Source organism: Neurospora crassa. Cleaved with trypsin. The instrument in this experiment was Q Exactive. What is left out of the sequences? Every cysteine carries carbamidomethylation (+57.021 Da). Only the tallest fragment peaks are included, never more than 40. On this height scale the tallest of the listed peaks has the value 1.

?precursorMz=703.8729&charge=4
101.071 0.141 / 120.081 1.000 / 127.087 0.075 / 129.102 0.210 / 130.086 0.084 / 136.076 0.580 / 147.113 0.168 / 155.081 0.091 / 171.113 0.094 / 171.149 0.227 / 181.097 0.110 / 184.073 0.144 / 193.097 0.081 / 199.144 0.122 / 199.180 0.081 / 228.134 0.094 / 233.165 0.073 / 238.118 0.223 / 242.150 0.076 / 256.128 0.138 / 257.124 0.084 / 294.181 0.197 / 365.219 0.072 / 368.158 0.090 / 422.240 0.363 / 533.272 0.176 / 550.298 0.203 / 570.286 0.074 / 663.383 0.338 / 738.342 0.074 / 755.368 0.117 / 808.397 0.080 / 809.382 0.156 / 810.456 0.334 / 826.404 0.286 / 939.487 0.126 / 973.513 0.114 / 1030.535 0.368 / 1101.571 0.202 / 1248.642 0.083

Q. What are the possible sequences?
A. VVQNEGAGALLTGVGPTFAGYFLQGAFK (confidence 0.99)

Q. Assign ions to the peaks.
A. 101.071 -> imm. Q, 120.081 -> imm. F, 127.087 -> int GP-CO, 129.102 -> y1-H2O, 130.086 -> y1-NH3, 136.076 -> imm. Y, 147.113 -> y1, 155.081 -> int GP, 171.149 -> a2, 199.144 -> b2, 228.134 -> int VQ, 238.118 -> int GPT-H2O, 242.150 -> int LQ, 256.128 -> int GPT, 257.124 -> int QGA, 294.181 -> y2, 365.219 -> y3, 368.158 -> int GYF, 422.240 -> y4, 533.272 -> y5-NH3, 550.298 -> y5, 570.286 -> b5, 663.383 -> y6, 738.342 -> b8-NH3, 755.368 -> b8, 808.397 -> b9-H2O, 809.382 -> b9-NH3, 810.456 -> y7, 826.404 -> b9, 939.487 -> b10, 973.513 -> y8, 1030.535 -> y9, 1101.571 -> y10, 1248.642 -> y11

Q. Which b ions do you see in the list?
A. b2, b5, b8, b9 and b10.

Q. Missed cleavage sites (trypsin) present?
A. Zero.

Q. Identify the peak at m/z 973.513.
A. The peak at m/z 973.513 is assigned to y8, which represents the last 8 residues (YFLQGAFK), charge 1+.